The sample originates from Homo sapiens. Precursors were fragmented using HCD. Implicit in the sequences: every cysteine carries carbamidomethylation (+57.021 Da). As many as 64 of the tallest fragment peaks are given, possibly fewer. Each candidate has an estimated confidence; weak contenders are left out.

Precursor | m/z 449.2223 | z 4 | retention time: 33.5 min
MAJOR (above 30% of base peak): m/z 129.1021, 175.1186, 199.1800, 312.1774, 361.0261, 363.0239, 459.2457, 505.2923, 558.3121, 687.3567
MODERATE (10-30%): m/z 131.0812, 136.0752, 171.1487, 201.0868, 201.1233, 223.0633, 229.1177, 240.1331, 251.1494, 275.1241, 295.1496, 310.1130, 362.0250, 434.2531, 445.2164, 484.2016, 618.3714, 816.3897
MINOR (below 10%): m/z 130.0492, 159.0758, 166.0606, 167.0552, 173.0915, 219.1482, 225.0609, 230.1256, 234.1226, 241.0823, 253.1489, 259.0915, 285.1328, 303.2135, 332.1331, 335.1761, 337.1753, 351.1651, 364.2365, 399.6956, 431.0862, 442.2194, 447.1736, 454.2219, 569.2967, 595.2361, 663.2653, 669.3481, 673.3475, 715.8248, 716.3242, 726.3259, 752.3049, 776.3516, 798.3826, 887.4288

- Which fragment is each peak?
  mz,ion
175.1186,y1
312.1774,y2
459.2457,y3
230.1256,y3(2+)
687.3567,y5
816.3897,y6
887.4288,y7
715.8248,y12(2+)
364.2365,b3
251.1494,b4(2+)
558.3121,b5
673.3475,b6
337.1753,b6(2+)
454.2219,b8(2+)
295.1496,y2-NH3
442.2194,y3-NH3
669.3481,y5-H2O
335.1761,y5-H2O(2+)
798.3826,y6-H2O
399.6956,y6-H2O(2+)
445.2164,b8-H2O(2+)
199.1800,a2
131.0812,int. SA-CO
159.0758,int. SA
173.0915,int. AE-CO
201.0868,int. AE
201.1233,int. EV-CO
229.1177,int. EV
241.0823,int. EE-H2O
259.0915,int. EE
275.1241,int. HH
285.1328,int. FH
310.1130,int. HGD
447.1736,int. HHGD
716.3242,y12(2+) 13C

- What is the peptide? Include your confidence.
  1) LLHHGDFSAEEVFHR (secure, 99%)

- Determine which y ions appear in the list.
  y1, y2, y3, y5, y6, y7 and y12.

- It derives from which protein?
  Transmembrane protein 43 (TMEM43, Q9BTV4), residues 285 to 299.

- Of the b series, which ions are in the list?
  b3, b4, b5, b6 and b8.